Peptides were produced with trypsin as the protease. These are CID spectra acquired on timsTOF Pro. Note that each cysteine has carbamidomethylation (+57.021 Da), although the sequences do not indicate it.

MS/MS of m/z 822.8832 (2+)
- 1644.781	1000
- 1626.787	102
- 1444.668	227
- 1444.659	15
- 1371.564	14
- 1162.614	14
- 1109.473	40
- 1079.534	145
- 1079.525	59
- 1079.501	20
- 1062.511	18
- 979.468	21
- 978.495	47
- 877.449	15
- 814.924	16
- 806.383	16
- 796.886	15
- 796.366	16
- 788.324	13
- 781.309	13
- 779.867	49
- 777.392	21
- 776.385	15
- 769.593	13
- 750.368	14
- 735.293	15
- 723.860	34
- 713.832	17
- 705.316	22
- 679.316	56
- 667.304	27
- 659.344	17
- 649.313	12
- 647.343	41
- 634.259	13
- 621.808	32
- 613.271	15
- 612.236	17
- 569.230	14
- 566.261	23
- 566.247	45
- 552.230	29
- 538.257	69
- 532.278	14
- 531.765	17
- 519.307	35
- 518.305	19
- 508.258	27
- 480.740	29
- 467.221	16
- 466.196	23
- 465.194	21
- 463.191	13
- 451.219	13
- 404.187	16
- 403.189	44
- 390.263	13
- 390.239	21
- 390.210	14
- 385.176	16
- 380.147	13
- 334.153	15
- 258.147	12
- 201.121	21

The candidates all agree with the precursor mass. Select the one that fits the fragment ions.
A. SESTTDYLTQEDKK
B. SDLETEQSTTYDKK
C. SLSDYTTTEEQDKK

SLSDYTTTEEQDKK, candidate C.

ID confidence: 99%
Fragment assignments: [(201.121, "b2"), (385.176, "b4-H2O"), (390.239, "y3"), (403.189, "b4"), (480.740, "y8-H2O++"), (518.305, "y4"), (531.765, "y9-NH3++"), (538.257, "a5"), (566.247, "b5"), (613.271, "y10-NH3++"), (621.808, "y10++"), (647.343, "y5"), (667.304, "b6"), (679.316, "y11++"), (713.832, "y12-H2O++"), (776.385, "y6"), (877.449, "y7"), (978.495, "y8"), (1062.511, "y9-NH3"), (1079.525, "y9"), (1109.473, "b10-H2O"), (1444.659, "y12"), (1644.781, "p")]